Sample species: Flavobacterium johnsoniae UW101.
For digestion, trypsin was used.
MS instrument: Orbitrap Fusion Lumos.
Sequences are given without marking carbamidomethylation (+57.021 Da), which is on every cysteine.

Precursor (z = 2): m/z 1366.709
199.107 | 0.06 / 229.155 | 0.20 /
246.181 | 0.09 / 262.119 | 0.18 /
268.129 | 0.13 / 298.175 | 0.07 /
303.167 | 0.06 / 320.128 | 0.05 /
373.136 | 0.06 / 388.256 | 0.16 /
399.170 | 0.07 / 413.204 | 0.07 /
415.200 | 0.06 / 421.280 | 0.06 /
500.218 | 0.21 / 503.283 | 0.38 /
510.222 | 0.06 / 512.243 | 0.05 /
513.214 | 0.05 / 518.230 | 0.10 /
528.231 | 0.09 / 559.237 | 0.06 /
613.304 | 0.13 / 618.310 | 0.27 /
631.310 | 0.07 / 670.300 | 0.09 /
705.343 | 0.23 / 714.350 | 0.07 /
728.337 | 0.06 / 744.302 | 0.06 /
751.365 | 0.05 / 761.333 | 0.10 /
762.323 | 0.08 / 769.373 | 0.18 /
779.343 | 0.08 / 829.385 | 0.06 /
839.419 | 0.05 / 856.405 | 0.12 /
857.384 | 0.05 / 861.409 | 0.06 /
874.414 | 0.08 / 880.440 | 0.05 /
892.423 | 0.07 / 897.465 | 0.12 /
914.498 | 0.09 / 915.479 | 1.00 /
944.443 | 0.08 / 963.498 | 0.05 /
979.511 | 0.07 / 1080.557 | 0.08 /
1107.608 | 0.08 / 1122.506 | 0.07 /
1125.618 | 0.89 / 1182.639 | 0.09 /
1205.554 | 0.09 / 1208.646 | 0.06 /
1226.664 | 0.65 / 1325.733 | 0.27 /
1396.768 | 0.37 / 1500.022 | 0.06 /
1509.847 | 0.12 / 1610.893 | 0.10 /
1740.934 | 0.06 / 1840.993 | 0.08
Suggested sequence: FNPTSMTITETIAVTPLPLSN[+0.9840]DAAVK [almost certain, 99%]
Chemical formula: C121H198N28O41S
Cleavages seen: 15 of 25
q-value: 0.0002
Order not shown by the fragments: F1-N2, P3-T7, T9-E10, P16-L17, P18-L19, V25-K26
Matched peaks:
246.181	y2
388.256	y4
503.283	y5
618.310	y6
705.343	y7
915.479	y9
1125.618	y11
1226.664	y12
1325.733	y13
1396.768	y14
1509.847	y15
1610.893	y16
1840.993	y18
262.119	b2
779.343	b7
892.423	b8
1122.506	b10
229.155	y2-NH3
897.465	y9-H2O
1107.608	y11-H2O
1208.646	y12-H2O
761.333	b7-H2O
874.414	b8-H2O
1205.554	b11-H2O
199.107	PT internal
298.175	VTP internal
320.128	TSM internal
373.136	N[+0.9840]DAA internal
413.204	PLSN[+0.9840] internal
421.280	PLPL internal
518.230	PTSMT internal
528.231	PLSN[+0.9840]D internal
631.310	PTSMTI internal